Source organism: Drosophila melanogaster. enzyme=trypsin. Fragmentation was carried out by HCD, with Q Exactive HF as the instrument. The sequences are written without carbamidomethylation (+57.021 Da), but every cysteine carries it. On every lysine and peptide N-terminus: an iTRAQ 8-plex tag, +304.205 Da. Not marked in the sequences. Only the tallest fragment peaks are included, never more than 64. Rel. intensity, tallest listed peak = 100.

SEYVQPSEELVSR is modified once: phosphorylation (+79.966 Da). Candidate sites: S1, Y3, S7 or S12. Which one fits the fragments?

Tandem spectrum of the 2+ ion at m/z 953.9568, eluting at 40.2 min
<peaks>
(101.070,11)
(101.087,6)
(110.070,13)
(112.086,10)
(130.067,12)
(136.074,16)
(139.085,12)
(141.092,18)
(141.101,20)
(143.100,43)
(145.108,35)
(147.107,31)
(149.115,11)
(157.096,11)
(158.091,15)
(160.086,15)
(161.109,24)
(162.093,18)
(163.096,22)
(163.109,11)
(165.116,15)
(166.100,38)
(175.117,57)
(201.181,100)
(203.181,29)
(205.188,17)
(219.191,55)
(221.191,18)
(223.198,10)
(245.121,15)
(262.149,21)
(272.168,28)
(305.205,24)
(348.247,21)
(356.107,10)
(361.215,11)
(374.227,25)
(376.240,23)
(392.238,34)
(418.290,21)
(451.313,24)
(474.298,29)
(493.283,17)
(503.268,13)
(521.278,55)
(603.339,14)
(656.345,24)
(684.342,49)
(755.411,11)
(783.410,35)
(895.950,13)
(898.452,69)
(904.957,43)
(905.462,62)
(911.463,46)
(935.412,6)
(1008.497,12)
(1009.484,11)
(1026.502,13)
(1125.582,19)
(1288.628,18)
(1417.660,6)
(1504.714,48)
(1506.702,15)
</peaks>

The signal assigned to b3 at 684.342, b4 at 783.410 and b5 at 911.463 is compatible with S7 and not with Y3. A modification at S7 accounts for y2 at 262.149, y4 at 474.298 and y5 at 603.339, whereas one at S12 does not. Supporting ion data: b2 at 521.278, b3 at 684.342 and b5 at 911.463. Fit: S7, not S1. The modification is on S7: SEYVQPS(ph)EELVSR.

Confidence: 99%
Fragment matches:
- y1, 175.12
- y2, 262.15
- y3, 361.22
- y4, 474.30
- y5, 603.34
- b1, 392.24
- b2, 521.28
- b3, 684.34
- b4, 783.41
- b5, 911.46
- y1-NH3, 158.09
- y2-NH3, 245.12
- y8-H3PO4, 898.45
- y9-H3PO4, 1026.50
- y10-H3PO4, 1125.58
- y11-H3PO4, 1288.63
- b2-H2O, 503.27
- a2, 493.28
- a3, 656.35
- a4, 755.41
- parent-H3PO4^2+, 904.96
- immonium Q, 101.07
- immonium R-NH3, 112.09
- immonium Y, 136.07
- parent-H3PO4^2+ 13C, 905.46